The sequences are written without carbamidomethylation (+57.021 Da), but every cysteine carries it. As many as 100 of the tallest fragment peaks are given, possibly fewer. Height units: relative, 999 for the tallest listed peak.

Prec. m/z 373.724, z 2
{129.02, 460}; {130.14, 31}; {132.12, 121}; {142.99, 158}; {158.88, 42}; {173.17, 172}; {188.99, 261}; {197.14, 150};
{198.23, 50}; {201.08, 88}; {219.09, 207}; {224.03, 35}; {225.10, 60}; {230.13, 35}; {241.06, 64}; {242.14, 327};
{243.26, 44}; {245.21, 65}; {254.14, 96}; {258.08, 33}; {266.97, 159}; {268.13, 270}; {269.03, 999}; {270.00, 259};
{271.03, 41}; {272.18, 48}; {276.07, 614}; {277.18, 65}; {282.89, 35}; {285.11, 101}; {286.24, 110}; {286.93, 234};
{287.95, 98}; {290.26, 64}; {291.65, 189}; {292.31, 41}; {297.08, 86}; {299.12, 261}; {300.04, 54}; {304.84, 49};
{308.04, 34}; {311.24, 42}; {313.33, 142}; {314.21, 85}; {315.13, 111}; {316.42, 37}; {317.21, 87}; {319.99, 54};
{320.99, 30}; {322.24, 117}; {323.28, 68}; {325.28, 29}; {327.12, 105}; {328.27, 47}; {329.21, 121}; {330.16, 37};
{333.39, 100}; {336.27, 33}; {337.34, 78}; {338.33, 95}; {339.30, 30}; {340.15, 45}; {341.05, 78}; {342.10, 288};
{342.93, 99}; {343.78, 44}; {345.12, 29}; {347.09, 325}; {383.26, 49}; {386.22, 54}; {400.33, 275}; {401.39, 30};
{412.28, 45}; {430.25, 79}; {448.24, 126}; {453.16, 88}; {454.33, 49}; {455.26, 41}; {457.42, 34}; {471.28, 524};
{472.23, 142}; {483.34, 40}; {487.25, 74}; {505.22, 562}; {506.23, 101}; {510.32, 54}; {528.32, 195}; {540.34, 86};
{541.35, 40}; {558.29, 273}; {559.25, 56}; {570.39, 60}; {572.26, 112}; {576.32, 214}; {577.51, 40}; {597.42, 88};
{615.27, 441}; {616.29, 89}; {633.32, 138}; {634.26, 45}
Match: LQGTSKI (near certain, 98%)
Elemental formula: C32H59N9O11 | Theoretical neutral mass: 745.4334 Da | Cleavages seen: 5 of 6 | Organism: Homo sapiens | Precursor neutral mass: 745.433 Da | Cleavage: one end was not made by the enzyme
Marked peaks: {"y1": 132.12, "b2-NH3": 225.10, "b2": 242.14, "b3": 299.12, "y6++": 317.21, "y3-H2O": 329.21, "y3": 347.09, "y4-H2O": 430.25, "y4": 448.24, "y5": 505.22, "y5 isotope": 506.23, "b6": 615.27, "y6": 633.32, "y6 isotope": 634.26}

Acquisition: Organism: Homo sapiens. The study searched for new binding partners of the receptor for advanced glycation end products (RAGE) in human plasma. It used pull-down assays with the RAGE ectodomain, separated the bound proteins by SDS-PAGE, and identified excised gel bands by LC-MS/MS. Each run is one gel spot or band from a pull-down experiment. The digesting enzyme was trypsin. MS instrument: LTQ Orbitrap | fragmentation: CID. Expect fragment mass errors of up to 0.5 m/z.